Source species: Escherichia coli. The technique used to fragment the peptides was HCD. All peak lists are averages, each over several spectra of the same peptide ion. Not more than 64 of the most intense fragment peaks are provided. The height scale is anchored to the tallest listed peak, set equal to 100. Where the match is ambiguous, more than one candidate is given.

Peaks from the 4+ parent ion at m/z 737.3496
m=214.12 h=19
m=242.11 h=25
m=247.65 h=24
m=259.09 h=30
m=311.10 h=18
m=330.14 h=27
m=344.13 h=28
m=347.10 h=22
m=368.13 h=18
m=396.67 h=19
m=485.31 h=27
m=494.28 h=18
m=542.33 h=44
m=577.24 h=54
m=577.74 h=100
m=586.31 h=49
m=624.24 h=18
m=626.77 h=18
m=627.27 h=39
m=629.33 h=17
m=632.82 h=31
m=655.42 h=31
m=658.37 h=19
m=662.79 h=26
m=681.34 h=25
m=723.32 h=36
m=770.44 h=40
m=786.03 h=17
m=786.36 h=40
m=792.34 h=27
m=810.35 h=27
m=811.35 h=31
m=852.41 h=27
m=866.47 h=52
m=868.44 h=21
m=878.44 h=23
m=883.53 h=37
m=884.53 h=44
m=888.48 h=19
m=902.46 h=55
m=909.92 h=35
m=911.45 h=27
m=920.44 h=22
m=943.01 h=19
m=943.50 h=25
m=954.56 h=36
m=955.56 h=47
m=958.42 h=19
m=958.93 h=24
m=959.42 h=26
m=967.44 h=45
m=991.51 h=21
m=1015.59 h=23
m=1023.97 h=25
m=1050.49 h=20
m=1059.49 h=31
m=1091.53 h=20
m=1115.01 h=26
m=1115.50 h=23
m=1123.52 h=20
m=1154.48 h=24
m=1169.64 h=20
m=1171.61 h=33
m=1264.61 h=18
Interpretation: TSAEALQQAIDDNFWQAEYRDYRR (90%)
Modified residues: none; Elemental formula: C128H188N38O43; Theoretical neutral mass: 2945.3692 Da; Share of listed intensity explained: 22%; From protein: NAD-dependent malic enzyme (maeA, P26616); Position in protein: 539-562; Order not shown by the fragments: T1-Q7, N13-D21, Y22-R24
Peak identities: b3-H2O 242.11 | y3++ 247.65 | y3 494.28 | y12++ 852.41 | y13++ 909.92 | y6-NH3 911.45 | y14-H2O++ 958.42 | y14-NH3++ 958.93 | y14-NH3++ M+1 959.42 | y14++ 967.44 | y15++ 1023.97 | y16-H2O++ 1050.49 | y16++ 1059.49 | y17-NH3++ 1115.01 | y17-NH3++ M+1 1115.50 | y17++ 1123.52